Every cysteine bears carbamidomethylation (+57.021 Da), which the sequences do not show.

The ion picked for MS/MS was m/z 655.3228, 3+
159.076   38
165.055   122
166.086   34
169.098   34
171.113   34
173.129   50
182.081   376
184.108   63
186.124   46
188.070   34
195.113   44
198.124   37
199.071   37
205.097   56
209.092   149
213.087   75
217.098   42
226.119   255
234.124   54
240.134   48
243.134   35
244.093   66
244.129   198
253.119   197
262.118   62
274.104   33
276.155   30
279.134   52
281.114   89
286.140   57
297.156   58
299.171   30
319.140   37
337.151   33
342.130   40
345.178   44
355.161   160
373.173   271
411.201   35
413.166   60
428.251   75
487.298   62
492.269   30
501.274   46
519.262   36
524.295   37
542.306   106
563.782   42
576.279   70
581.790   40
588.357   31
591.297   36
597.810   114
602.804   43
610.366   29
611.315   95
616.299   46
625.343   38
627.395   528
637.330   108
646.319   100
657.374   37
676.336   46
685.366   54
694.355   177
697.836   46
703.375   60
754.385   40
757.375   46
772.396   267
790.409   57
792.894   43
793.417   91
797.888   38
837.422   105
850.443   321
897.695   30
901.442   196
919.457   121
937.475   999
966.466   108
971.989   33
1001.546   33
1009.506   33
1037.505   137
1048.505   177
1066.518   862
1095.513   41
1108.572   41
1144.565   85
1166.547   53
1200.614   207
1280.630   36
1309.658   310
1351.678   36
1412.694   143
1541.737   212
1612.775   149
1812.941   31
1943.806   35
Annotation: 182.081: y1; 253.119: y2; 1048.505: y10; 602.804: y11++; 646.319: y12++; 262.118: b2; 319.140: b3; 576.279: b5; 1200.614: b11; 1412.694: b13; 1541.737: b14; 1612.775: b15; 1280.630: b12-NH3; 797.888: b15-H2O++; 234.124: a2
Call: FNGKEPSRGINPDEAVAY, 99%
Mods: none
Calculated monoisotopic mass: 1962.9436 Da
Explained intensity: 18%
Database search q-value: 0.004
Neutral mass: 1962.947 Da
Stretches of unproven order: F1-N2, K4-E5, G9-N11, P12-D13

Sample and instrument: The sample comes from Caenorhabditis elegans. The study asks whether the disordered C-terminal domain of the synaptonemal complex protein SYP-4 carries phosphorylation sites that regulate meiotic crossovers in C. elegans. HA-tagged SYP-4 was immunoprecipitated from meiotic nuclei of synchronised young adults (three biological replicates; two trypsin-digested, one chymotrypsin-digested) and analysed for phosphosites. There are no treatment or genotype comparisons. Recorded for this sample: strain: syp-4::ha(ie29); gfp::cosa-1(meIs8); genotype: HA-tagged SYP-4, GFP-tagged COSA-1; material: meiotic nuclei from germline; time: young adult (48 hours after L1); medium: peptone-enriched nematode growth medium with E. coli OP50; treatment: bait: anti-HA antibody (SYP-4::HA); extract: anti-HA immunoprecipitation, in-gel digestion. The digestion used chymotrypsin.